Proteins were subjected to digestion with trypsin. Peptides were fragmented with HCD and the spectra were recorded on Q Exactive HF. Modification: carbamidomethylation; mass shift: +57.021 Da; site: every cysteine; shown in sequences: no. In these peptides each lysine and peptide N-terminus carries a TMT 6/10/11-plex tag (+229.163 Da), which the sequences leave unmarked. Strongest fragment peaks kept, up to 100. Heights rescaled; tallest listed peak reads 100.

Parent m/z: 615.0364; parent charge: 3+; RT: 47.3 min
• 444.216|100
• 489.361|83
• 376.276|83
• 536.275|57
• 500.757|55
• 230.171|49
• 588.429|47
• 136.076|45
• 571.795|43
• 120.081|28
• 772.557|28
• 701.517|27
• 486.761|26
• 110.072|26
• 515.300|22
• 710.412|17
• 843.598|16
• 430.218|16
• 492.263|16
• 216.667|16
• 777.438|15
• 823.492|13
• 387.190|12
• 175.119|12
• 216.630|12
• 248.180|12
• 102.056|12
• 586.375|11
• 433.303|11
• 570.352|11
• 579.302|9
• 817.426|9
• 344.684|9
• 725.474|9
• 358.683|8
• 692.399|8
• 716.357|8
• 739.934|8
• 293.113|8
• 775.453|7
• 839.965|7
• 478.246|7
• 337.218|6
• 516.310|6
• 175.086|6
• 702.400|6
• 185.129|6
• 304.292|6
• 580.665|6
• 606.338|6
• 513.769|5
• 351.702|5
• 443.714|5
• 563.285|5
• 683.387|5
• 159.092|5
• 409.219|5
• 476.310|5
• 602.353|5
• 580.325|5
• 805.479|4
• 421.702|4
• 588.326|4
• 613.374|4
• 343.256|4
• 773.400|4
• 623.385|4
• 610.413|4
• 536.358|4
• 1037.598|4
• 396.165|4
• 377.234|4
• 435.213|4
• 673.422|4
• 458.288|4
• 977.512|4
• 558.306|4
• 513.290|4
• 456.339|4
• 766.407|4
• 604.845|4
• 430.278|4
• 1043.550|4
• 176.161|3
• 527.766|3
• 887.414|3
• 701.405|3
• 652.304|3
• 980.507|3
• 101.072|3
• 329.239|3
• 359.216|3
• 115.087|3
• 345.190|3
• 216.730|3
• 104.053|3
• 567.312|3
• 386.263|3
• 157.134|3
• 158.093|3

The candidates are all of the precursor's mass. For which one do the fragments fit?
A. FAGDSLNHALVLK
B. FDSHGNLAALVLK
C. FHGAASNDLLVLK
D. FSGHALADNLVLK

FDSHGNLAALVLK, choice B. For the b and y ions, the match counts are 8 for A, 17 for B, 6 for C and 6 for D.

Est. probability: 0.99
Fragment matches: 110.072 is imm. H, 120.081 is imm. F, 157.134 is LA-CO internal, 185.129 is LA internal, 230.171 is cleaved tag, 358.683 is b4++, 376.276 is y1, 377.234 is b1, 387.190 is b5++, 396.165 is SHGN internal, 435.213 is b6-H2O++, 444.216 is b6++, 489.361 is y2, 492.263 is b2, 500.757 is b7++, 527.766 is b8-NH3++, 536.275 is b8++, 563.285 is b9-NH3++, 571.795 is b9++, 579.302 is b3, 588.429 is y3, 701.517 is y4, 716.357 is b4, 772.557 is y5, 843.598 is y6, 887.414 is b6